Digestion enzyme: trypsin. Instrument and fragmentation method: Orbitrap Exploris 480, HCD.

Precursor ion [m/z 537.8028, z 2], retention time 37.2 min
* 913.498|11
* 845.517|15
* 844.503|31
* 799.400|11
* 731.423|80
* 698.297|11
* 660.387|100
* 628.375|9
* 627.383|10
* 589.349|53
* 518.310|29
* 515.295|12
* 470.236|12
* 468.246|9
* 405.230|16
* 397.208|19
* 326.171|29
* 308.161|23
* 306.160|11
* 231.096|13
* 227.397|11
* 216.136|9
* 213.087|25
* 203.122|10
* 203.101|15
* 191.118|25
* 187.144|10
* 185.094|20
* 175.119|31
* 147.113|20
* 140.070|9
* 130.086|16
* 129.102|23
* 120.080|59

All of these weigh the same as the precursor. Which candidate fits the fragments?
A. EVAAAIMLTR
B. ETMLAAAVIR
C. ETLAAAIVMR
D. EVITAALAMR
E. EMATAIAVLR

C.

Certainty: 0.99
Ions assigned: y(6) = 660.387; y(7) = 731.423; y(5) = 589.349; y(8) = 844.503; y(1) = 175.119; b(3)-18 = 326.171; y(4) = 518.310; b(2)-18 = 213.087; b(4)-18 = 397.208; y(3) = 405.230; a(2) = 203.101; b(2) = 231.096; y(2) = 306.160; b(5)-18 = 468.246